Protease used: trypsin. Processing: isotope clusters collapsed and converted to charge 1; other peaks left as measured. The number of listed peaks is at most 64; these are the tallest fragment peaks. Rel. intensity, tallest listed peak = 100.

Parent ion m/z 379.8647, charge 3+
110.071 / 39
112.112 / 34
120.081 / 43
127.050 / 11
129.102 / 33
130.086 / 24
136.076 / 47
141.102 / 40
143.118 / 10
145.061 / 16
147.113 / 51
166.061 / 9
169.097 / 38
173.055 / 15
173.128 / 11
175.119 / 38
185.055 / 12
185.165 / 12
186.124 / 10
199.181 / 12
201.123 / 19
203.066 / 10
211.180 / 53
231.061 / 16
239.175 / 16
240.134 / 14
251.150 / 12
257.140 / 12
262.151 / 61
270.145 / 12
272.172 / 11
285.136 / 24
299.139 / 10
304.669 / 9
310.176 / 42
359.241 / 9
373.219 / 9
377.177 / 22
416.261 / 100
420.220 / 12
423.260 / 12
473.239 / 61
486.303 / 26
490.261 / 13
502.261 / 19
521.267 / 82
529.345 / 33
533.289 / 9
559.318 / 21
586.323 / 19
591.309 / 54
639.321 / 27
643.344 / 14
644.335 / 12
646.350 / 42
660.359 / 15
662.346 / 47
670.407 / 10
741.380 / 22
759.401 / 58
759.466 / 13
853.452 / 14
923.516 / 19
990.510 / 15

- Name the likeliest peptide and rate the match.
  FHLTHETPR, very strong, 99%

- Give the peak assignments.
  120.081 immonium F
110.071 immonium H
175.119 y1
639.321 y5
285.136 b2
502.261 y4
990.510 y8
853.452 y7
257.140 a2
272.172 y2
373.219 y3